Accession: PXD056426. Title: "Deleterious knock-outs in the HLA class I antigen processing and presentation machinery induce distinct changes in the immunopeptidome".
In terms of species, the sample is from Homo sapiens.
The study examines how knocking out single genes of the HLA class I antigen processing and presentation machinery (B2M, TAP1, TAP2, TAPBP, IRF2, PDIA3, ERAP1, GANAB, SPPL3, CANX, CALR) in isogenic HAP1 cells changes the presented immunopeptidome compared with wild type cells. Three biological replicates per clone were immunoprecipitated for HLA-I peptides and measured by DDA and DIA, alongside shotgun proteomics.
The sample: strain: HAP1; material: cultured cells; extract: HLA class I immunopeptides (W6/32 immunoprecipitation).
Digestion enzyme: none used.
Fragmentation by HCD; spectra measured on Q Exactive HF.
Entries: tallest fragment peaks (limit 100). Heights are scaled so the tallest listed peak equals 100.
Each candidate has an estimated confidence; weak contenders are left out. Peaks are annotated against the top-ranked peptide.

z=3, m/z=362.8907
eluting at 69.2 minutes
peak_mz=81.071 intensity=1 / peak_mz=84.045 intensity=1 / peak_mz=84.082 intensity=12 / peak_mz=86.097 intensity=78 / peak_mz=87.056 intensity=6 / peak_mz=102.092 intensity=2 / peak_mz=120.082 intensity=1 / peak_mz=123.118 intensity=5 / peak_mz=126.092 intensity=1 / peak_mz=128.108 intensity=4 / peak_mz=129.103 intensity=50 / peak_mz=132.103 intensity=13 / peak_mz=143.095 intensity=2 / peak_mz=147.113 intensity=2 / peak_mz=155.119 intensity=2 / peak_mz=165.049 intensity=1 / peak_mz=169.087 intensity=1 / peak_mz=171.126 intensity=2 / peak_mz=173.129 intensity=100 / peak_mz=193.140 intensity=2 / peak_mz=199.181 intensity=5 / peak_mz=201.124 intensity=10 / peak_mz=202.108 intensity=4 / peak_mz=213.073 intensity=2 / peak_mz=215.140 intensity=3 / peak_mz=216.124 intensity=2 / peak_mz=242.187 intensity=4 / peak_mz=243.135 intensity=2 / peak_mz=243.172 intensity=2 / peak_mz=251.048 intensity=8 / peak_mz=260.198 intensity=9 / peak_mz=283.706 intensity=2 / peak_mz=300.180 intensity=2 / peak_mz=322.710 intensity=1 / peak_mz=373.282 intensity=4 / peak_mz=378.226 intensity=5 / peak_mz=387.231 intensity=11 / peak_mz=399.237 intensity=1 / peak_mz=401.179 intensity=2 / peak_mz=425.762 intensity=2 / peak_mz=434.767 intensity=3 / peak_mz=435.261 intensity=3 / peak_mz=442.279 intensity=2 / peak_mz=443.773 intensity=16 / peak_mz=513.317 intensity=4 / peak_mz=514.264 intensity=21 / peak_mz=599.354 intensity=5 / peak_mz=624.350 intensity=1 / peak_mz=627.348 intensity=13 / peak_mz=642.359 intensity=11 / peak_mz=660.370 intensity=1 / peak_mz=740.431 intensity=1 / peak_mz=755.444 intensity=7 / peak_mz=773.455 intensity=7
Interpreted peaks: y1 at 132.103 | y2 at 260.198 | y3 at 373.282 | y5^2 at 322.710 | y6 at 773.455 | y6^2 at 387.231 | y7^2 at 443.773 | b2 at 201.124 | b5 at 599.354 | b5^2 at 300.180 | y2-H2O at 242.187 | y2-NH3 at 243.172 | y6-H2O at 755.444 | y6-H2O^2 at 378.226 | y7-H2O^2 at 434.767 | y7-NH3^2 at 435.261 | a2 at 173.129 | int IE-CO at 215.140 | int IE at 243.135 | int IER at 399.237 | int ERD at 401.179 | int RDLK at 513.317 | int IERD at 514.264 | E-H2O immonium at 84.045 | K-NH3 immonium at 84.082 | L/I immonium at 86.097
Best candidate: SLIERDLKL
Chance of being right: 0.99
Molecular formula: C48H87N13O15
Intensity explained: 71%
Bond coverage: 7 of 8
From protein: Nucleolar pre-ribosomal-associated protein 1 (URB1, O60287)
Neutral mass: 1085.650 Da
Order taken from the database: S1-L2